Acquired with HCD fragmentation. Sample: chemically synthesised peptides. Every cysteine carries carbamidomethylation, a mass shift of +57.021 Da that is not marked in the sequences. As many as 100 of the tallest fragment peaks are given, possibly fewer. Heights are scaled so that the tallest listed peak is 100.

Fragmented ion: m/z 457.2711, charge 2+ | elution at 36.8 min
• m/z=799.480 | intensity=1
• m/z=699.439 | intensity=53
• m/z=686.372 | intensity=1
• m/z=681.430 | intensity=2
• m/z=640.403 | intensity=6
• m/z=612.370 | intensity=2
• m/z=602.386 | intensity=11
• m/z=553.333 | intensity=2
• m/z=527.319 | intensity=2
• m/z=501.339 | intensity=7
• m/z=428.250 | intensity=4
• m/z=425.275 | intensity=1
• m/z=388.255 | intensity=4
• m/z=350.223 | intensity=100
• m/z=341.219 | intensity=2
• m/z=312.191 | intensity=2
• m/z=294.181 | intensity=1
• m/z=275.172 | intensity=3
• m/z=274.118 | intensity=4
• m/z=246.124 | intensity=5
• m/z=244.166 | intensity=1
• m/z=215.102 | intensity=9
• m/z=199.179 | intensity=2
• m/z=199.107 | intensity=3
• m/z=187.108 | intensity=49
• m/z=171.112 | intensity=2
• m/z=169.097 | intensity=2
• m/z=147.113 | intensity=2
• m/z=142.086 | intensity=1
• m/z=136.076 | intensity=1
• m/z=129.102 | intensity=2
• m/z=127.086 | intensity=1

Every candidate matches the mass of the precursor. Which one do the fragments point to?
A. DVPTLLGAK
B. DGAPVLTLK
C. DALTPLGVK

Selected: A, DVPTLLGAK. Per candidate, the matched b and y ions number 8 for A, 1 for B and 1 for C.

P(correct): 99%
Peak annotations:
129.102	y1-H2O
147.113	y1
171.112	int(LG)
187.108	a2
199.107	int(PT)
215.102	b2
275.172	y3
294.181	int(PTL-H2O)
312.191	int(PTL)
341.219	y7-H2O++
350.223	y7++
388.255	y4
425.275	int(PTLL)
501.339	y5
553.333	int(PTLLGA)
602.386	y6
681.430	y7-H2O
699.439	y7